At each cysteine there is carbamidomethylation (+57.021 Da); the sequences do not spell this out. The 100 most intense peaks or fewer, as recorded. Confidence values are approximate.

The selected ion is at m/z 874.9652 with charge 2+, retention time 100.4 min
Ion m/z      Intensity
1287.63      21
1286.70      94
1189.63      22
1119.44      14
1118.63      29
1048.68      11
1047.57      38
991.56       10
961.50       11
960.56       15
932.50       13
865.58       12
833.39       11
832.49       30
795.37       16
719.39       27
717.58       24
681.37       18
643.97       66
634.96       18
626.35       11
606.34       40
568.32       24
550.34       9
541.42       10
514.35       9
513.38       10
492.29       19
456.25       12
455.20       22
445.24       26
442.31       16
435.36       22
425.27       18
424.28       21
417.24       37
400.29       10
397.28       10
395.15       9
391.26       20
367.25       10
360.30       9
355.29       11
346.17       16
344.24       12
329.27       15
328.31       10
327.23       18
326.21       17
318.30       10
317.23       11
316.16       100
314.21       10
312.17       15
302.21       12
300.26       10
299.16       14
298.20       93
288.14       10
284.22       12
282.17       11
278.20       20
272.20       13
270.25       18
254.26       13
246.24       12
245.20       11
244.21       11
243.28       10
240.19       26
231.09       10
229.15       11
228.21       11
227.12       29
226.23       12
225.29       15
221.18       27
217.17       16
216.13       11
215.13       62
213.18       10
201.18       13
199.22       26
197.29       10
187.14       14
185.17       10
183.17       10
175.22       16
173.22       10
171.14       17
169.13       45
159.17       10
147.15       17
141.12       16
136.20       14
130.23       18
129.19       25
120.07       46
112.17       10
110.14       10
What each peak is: y1 147.15, y2 278.20, y3 391.26, y4 492.29, y5 606.34, y6 719.39, y7 832.49, y8 960.56, y9 1047.57, y10 1118.63, y11 1189.63, y12 1286.70, y12 2+ 643.97, y13 2+ 717.58, b2 215.13, b3 316.16, b3-H2O 298.20, b4-H2O 445.24, a2 187.14, a3 288.14, imm. F 120.07, y7 isotope 833.39, y8 isotope 961.50, y9 isotope 1048.68, y10 isotope 1119.44, y12 isotope 1287.63
Peptide: VDTFPAASQLINTLMK (0.99)
Elemental formula: C78H129N19O24S; Calculated monoisotopic mass: 1747.9179 Da; Matched intensity: 45%; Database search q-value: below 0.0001; Precursor neutral mass: 1747.916 Da

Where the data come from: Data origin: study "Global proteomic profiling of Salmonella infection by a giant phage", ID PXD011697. The sample originates from Salmonella phage SPN3US. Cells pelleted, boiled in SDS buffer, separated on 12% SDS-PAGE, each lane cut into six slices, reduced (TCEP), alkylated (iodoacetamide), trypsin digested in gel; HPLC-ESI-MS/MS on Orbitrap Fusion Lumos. Enzymatic digestion was performed using trypsin. These spectra were measured on Orbitrap Fusion Lumos. The fragment scans are low resolution (about ±0.5 m/z).